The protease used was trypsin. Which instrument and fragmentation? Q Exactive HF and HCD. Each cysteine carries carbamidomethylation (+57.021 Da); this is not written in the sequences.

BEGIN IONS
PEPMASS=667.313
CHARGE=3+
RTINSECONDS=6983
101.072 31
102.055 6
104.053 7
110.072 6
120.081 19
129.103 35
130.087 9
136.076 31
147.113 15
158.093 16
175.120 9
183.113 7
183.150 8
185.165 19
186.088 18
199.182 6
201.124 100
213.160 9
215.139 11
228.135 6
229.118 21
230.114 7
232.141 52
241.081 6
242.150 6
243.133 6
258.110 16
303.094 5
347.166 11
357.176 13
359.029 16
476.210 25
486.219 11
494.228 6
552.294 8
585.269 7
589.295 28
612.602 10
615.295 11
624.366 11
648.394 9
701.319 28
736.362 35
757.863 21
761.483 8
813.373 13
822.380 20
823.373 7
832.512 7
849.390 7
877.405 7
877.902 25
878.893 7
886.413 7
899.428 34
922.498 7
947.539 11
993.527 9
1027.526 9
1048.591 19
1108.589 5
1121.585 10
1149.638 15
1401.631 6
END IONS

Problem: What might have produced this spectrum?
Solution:
  DLQELGDSDKYFIEDGR	high

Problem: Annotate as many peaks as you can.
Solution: 175.120 [y1], 232.141 [y2], 347.166 [y3], 476.210 [y4], 589.295 [y5], 736.362 [y6], 899.428 [y7], 1027.526 [y8], 615.295 [y10++], 1401.631 [y12], 701.319 [y12++], 757.863 [y13++], 822.380 [y14++], 886.413 [y15++], 229.118 [b2], 357.176 [b3], 486.219 [b4], 158.093 [y1-NH3], 813.373 [y14-H2O++], 877.405 [y15-H2O++], 877.902 [y15-NH3++], 201.124 [a2], 215.139 [int EL-CO], 230.114 [int QE-CO], 242.150 [int LQ], 243.133 [int EL], 258.110 [int QE], 494.228 [int SDKY], 101.072 [immonium Q], 102.055 [immonium E], 120.081 [immonium F], 136.076 [immonium Y]
Another precursor seems to contribute: NATTDALTSVLTK (2+, m/z 667.86): 147.113 [y1], 186.088 [b2], 648.394 [y6], 761.483 [y7], 832.512 [y8], 947.539 [y9], 1048.591 [y10], 1149.638 [y11]